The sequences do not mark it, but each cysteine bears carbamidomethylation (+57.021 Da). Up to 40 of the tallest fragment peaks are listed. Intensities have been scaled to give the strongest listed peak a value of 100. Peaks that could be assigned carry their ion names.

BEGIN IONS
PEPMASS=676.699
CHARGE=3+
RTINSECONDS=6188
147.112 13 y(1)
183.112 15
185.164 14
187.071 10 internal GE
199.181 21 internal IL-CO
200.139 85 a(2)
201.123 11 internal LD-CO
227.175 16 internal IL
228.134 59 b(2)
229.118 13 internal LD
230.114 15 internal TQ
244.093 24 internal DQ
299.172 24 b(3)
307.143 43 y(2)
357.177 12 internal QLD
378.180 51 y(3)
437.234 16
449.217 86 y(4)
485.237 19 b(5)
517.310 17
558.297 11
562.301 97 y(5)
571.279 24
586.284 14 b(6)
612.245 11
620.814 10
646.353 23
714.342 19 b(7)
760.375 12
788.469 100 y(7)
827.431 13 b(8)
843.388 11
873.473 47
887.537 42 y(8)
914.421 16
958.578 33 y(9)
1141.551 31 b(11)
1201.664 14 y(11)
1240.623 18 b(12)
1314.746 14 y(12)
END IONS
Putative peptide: NLAGETQLDQAVILIAACK
Assignment confidence: 99%
Monoisotopic mass: 2027.0721 Da
Intensity explained: 80%
Backbone bonds with an ion: 14 of 18
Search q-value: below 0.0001
Observed mass: 2027.075 Da

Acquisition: Biological source: Escherichia coli. The sample: strain: K-12; material: cell pellet; medium: M9 minimal medium with glucose. Digestion: trypsin. The spectra come from Q Exactive Plus, and fragmentation was by HCD.